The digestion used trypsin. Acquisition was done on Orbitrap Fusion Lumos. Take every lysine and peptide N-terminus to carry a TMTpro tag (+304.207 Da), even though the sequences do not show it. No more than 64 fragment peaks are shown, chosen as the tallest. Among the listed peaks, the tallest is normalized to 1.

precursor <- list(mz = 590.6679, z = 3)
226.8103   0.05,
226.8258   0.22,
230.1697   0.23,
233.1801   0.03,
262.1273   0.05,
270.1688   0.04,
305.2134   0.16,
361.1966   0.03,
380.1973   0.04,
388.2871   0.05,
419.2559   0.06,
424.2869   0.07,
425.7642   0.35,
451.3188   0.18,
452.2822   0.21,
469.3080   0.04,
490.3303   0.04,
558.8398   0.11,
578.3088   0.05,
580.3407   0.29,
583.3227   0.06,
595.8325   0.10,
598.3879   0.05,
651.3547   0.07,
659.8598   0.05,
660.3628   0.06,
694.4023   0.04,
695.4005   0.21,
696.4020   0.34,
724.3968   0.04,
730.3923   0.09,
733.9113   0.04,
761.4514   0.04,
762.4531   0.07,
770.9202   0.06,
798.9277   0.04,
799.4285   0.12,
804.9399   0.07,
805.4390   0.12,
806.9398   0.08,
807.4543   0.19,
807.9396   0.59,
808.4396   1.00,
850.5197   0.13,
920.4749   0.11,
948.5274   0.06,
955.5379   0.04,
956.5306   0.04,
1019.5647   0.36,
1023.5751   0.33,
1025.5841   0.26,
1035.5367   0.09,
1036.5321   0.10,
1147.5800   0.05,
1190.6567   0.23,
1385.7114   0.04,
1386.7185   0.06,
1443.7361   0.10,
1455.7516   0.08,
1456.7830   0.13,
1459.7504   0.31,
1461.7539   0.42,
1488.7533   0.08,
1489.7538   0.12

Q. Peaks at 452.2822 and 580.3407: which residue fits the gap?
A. Observed 128.0585, residue mass 128.0586, matched to glutamine (Q).

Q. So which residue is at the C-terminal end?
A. Arginine, R.

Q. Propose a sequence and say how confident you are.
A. FQPQDGKWR (very strong, 99%)

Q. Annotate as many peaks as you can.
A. 305.2134 [tag ion], 361.1966 [y2], 424.2869 [a1], 425.7642 [y4²⁺], 452.2822 [b1], 580.3407 [b2], 595.8325 [y7²⁺], 651.3547 [y8-NH3²⁺], 659.8598 [y8²⁺], 660.3628 [b3-NH3], 696.4020 [b7-H2O²⁺], 850.5197 [y4], 920.4749 [b5], 948.5274 [y5-NH3], 1190.6567 [y7]